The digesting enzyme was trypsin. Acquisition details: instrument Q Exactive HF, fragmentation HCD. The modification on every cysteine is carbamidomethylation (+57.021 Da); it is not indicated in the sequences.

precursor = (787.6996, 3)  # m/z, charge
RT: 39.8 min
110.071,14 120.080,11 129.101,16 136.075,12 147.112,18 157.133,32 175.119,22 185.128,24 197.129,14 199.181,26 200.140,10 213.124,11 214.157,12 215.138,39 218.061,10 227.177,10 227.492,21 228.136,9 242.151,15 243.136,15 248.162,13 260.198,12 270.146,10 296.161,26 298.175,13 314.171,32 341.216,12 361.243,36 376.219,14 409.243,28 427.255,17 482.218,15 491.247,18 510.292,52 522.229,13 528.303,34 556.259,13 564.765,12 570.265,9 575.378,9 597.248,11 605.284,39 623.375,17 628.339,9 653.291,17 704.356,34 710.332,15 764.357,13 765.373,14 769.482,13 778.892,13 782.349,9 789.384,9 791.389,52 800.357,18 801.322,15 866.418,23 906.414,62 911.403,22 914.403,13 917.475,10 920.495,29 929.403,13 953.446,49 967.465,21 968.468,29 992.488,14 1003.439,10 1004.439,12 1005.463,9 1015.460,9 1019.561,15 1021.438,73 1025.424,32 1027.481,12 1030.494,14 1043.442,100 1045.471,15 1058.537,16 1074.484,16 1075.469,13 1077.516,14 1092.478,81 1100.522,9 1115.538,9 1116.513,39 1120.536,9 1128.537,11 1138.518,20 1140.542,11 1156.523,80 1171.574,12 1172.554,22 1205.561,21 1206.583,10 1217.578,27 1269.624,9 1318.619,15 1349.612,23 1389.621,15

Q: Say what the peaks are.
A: 147.112 (y(1) +K), 248.162 (y(2) +T), 376.219 (y(3) +Q), 491.247 (y(4) +D), 605.284 (y(5) +N), 704.356 (y(6) +V), 791.389 (y(7) +S), 906.414 (y(8) +N(+0.98)), 1021.438 (y(9) +D), 1092.478 (y(10) +A), 1205.561 (y(11) +L), 1116.513 (y(20)++), 243.136 (b(2) +EL), 653.291 (b(6)), 800.357 (b(7) +F), 929.403 (b(8) +E), 1043.442 (b(9) +N), 522.229 (b(9)++), 1156.523 (b(10) +I), 1269.624 (b(11) +L), 129.101 (y(1)-H2O), 1003.439 (y(9)-H2O), 1074.484 (y(10)-H2O), 1075.469 (y(10)-NH3), 782.349 (b(7)-H2O), 911.403 (b(8)-H2O), 1025.424 (b(9)-H2O), 1138.518 (b(10)-H2O), 570.265 (b(10)-NH3++), 215.138 (a(2)), 1128.537 (a(10)), 157.133 (internal LA-CO), 185.128 (internal LA), 199.181 (internal IL-CO), 200.140 (internal NI-CO), 227.177 (internal IL), 228.136 (internal NI), 341.216 (internal NIL), 110.071 (H immonium), 120.080 (F immonium)

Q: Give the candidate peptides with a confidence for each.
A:
1. ELTDGHFENILADN(+0.98)SVNDQTK (99%)

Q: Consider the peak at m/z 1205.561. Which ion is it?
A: The signal at m/z 1205.561 is annotated y(11): the last 11 residues (LADNSVNDQTK), charge 1+.

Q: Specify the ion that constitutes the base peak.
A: At m/z 1043.442: b(9), corresponding to the first 9 residues (ELTDGHFEN), charge 1+.

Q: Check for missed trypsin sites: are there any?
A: No site was missed.

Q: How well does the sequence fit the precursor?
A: By calculation the m/z is 787.6995, which means an error of +0.1 ppm.